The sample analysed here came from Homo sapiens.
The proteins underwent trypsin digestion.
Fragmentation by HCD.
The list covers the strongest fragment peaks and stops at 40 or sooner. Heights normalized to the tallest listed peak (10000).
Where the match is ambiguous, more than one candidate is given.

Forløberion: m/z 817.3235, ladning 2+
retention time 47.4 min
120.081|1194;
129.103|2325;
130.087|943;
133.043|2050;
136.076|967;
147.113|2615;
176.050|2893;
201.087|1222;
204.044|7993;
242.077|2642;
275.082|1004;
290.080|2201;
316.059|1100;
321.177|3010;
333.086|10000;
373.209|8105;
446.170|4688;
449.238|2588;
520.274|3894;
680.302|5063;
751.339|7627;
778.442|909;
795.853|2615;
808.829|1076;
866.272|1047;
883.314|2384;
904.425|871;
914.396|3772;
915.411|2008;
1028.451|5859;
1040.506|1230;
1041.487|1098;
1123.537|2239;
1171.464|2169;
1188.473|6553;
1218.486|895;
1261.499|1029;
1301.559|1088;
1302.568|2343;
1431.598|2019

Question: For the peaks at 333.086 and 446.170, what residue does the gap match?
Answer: The spacing comes out at 113.084. That corresponds to leucine or isoleucine (L/I), residue mass 113.084.

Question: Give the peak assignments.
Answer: y1-H2O at 129.103, y1-NH3 at 130.087, immonium C(cam) at 133.043, immonium Y at 136.076, y1 at 147.113, a1 at 176.050, b1 at 204.044, int(C[+57.0215]N) at 275.082, y3 at 321.177, b2 at 333.086, b3 at 446.170, y4 at 449.238, y5 at 520.274, y6 at 680.302, y7 at 751.339, b6-NH3 at 866.272, b6 at 883.314, y8 at 914.396, y9 at 1028.451, y10-NH3 at 1171.464, y10 at 1188.473, y11 at 1301.559

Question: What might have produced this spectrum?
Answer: [+43.0058]-C[+57.0215]ELC[+57.0215]NYAC[+57.0215]AQSSK, near certain